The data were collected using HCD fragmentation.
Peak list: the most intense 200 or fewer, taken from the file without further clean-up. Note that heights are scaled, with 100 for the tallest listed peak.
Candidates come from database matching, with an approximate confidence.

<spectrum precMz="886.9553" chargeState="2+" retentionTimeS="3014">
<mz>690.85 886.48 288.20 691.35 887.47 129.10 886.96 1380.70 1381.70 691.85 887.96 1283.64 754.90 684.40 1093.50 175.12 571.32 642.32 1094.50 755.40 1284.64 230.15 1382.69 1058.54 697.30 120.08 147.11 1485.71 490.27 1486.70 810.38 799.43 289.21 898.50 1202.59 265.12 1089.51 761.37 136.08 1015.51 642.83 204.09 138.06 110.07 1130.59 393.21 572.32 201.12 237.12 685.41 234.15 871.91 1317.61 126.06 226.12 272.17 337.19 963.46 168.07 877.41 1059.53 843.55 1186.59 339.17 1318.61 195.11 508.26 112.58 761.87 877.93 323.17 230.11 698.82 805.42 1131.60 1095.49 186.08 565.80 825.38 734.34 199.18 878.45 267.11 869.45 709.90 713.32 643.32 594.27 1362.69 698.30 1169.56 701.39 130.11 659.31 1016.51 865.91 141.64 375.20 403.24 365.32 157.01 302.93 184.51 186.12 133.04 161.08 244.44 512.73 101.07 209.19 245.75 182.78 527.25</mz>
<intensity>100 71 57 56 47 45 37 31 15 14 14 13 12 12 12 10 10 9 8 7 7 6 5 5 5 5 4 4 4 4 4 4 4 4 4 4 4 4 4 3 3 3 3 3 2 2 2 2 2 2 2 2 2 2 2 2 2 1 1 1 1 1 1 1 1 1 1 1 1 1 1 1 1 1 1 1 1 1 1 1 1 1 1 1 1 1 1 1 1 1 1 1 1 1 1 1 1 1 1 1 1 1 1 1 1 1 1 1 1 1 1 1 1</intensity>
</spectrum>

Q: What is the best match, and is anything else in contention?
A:
#1 YTKPPQC(cam)VDIPADLR	99%

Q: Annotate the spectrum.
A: immonium Q 101.07; immonium C(cam) 133.04; immonium Y 136.08; y1 175.12; internal PP 195.11; internal PQ 226.12; internal TK 230.15; a2 237.12; b2 265.12; y2 288.20; y2 iso1 289.21; internal PPQ 323.17; b3-H2O 375.20; b3 393.21; y3 403.24; b4 490.27; y5 571.32; y5 iso1 572.32; y11²⁺ 642.32; y11²⁺ iso1 642.83; y6 684.40; y6 iso1 685.41; y12²⁺ 690.85; y12²⁺ iso1 691.35; y12²⁺ iso2 691.85; internal PPQC(cam)VD 697.30; internal PPQC(cam)VD iso1 698.30; y13²⁺ 754.90; y13²⁺ iso1 755.40; y7 799.43; y14²⁺ 805.42; prec²⁺ 886.96; prec²⁺ iso1 887.47; y8 898.50; y9 1058.54; b9 1089.51; y10-NH3 1169.56; y10 1186.59; b10 1202.59; y11 1283.64; y11 iso1 1284.64; y12-H2O 1362.69; y12 1380.70; y12 iso1 1381.70; y12 iso2 1382.69; b13 1485.71; b13 iso1 1486.70